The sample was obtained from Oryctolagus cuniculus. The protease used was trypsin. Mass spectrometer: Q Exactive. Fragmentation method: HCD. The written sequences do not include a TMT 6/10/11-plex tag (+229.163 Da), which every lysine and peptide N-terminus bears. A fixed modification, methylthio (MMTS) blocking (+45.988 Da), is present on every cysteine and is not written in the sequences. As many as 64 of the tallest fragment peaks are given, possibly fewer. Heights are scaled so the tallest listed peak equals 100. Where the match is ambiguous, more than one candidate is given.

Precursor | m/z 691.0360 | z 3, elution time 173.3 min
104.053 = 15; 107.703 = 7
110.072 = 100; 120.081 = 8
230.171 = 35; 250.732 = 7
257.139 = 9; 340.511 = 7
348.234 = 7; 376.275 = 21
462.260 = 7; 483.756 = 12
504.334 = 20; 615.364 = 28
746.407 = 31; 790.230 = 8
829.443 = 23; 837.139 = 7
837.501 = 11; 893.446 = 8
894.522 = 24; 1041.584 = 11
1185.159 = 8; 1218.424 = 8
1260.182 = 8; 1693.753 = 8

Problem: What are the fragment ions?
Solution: 376.275 y1+; 504.334 y2+; 837.501 y5+; 894.522 y6+; 1041.584 y7+; 615.364 b4+; 746.407 b5+; 893.446 b6+; 829.443 b6-CH4SO+; 104.053 immonium M; 110.072 immonium H; 120.081 immonium F; 230.171 cleaved tag

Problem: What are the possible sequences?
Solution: ALSNMM[Oxidation]HFGGYIQK 0.95